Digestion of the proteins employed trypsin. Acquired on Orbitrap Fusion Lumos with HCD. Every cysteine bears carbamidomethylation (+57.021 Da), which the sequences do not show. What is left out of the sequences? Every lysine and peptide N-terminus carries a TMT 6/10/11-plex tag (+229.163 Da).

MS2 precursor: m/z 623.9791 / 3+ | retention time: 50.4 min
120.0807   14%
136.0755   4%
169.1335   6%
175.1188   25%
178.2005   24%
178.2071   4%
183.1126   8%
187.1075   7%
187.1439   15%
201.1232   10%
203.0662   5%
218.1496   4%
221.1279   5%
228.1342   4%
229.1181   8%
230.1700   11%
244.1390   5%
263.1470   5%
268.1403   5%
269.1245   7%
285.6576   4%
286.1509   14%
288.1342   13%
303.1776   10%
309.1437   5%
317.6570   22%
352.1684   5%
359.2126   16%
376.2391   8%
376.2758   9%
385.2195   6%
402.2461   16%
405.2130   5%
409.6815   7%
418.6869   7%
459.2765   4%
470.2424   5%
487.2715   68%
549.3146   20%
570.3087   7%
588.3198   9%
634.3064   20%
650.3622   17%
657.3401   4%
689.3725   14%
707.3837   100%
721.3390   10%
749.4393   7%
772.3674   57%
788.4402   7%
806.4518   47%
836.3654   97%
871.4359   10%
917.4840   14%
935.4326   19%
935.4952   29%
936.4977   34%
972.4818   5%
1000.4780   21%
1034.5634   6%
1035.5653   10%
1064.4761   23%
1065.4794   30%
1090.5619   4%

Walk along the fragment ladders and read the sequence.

Converting the precursor at m/z 623.9791 (3+) to neutral mass gives 1868.915 Da.

Reading from the C-terminal end, the y series starts at water plus a proton (19.018):
y1 175.1188: +156.1010 = R
y2 303.1776: +128.0588 = Q
y3 402.2461: +99.0685 = V
y4 549.3146: +147.0685 = F
y5 650.3622: +101.0476 = T
y6 707.3837: +57.0215 = G
y7 806.4518: +99.0681 = V
y8 935.4952: +129.0434 = E
y9 1034.5634: +99.0682 = V
From the final y ion to the whole peptide (MH+): 835.36 = an unread stretch

From the N-terminus, the b series, with one proton (1.007) as its origin:
b1 359.2126: +358.2053 = E with the terminal +229.16
b2 487.2715: +128.0589 = Q
b3 634.3064: +147.0349 = M(+15.99)
b4 721.3390: +87.0326 = S
b5 836.3654: +115.0264 = D
b6 935.4326: +99.0672 = V
b7 1064.4761: +129.0435 = E

Peptide matched to the spectrum: EQM[Oxidation]SDVEVGTFVQR, computed mass 1868.914 Da.

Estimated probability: 99%
Peak identities:
- 707.3837: y6
- 836.3654: b5
- 487.2715: b2
- 772.3674: b5-CH4SO
- 806.4518: y7
- 936.4977: y8+i
- 1065.4794: b7+i
- 935.4952: y8
- 175.1188: y1
- 1064.4761: b7
- 1000.4780: b7-CH4SO
- 549.3146: y4
- 634.3064: b3
- 935.4326: b6
- 650.3622: y5
- 359.2126: b1
- 402.2461: y3
- 917.4840: y8-H2O
- 286.1509: y2-NH3
- 689.3725: y6-H2O
- 120.0807: imm. F
- 230.1700: tag ion
- 721.3390: b4
- 201.1232: int. VE-CO
- 303.1776: y2
- 871.4359: b6-CH4SO
- 229.1181: int. VE
- 570.3087: b3-CH4SO
- 788.4402: y7-H2O
- 1034.5634: y9
- 385.2195: y3-NH3
- 405.2130: int. VGTF
- 470.2424: b2-NH3
- 203.0662: int. SD
- 459.2765: a2
- 657.3401: b4-CH4SO
- 228.1342: int. VQ